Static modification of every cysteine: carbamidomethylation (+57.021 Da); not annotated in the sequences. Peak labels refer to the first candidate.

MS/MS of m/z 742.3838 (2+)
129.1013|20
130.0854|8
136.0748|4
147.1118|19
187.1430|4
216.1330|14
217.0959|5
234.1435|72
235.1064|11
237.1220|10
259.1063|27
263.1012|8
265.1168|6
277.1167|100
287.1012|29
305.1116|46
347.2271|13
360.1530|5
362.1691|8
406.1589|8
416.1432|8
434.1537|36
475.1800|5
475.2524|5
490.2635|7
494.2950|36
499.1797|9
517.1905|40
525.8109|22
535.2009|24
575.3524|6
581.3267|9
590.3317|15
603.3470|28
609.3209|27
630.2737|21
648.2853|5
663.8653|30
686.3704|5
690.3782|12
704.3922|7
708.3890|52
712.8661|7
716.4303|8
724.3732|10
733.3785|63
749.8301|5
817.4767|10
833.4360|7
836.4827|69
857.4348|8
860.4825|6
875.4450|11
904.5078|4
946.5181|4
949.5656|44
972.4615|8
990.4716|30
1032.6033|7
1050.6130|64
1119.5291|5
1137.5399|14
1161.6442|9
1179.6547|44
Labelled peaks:
y1 +K	147.1118
y2 +S	234.1435
y3 +L	347.2271
y4 +F	494.2950
y5 +D	609.3209
y6 +V	708.3890
y7 +K	836.4827
y8 +L	949.5656
y9 +T	1050.6130
y9²⁺	525.8109
y10 +E	1179.6547
y10²⁺	590.3317
y11²⁺ +F	663.8653
b2 +[Acetyl]-DF	305.1116
b3 +E	434.1537
b4 +T	535.2009
b5 +L	648.2853
b7 +KV	875.4450
b8 +D	990.4716
b9 +F	1137.5399
y1-H2O	129.1013
y1-NH3	130.0854
y2-H2O	216.1330
y6-H2O	690.3782
y9-H2O	1032.6033
y10-H2O	1161.6442
y10-H2O²⁺	581.3267
b2-H2O	287.1012
b3-H2O	416.1432
b4-H2O	517.1905
b5-H2O	630.2737
b7-H2O	857.4348
b8-H2O	972.4615
b9-H2O	1119.5291
a2	277.1167
a3	406.1589
parent-H2O²⁺	733.3785
int(DF-CO)	235.1064
int(DF)	263.1012
int(VDF)	362.1691
int(VDFL)	475.2524
int(KVDF)	490.2635
Candidate: [Acetyl]-DFETLKVDFLSK (confidence 0.85) or something unlisted (confidence 0.15)
Theoretical neutral mass: 1482.7606 Da
Precursor error: -5.1 ppm
Bond coverage: 11 of 11
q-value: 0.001
Source protein: Glutathione S-transferase class-mu 26 kDa isozyme (P08515)
Measured neutral mass: 1482.753 Da

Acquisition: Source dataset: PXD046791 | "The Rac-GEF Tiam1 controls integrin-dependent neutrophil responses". The origin of the sample is Mus musculus. Sample conditions: material: neutrophils; treatment: fMLP; bait GST-Rac1-G15A; extract: GST-Rac1-G15A pull-down, high-pH reversed-phase fractions. The digesting enzyme was trypsin. Mass spectrometer Orbitrap Fusion Lumos, fragmentation HCD.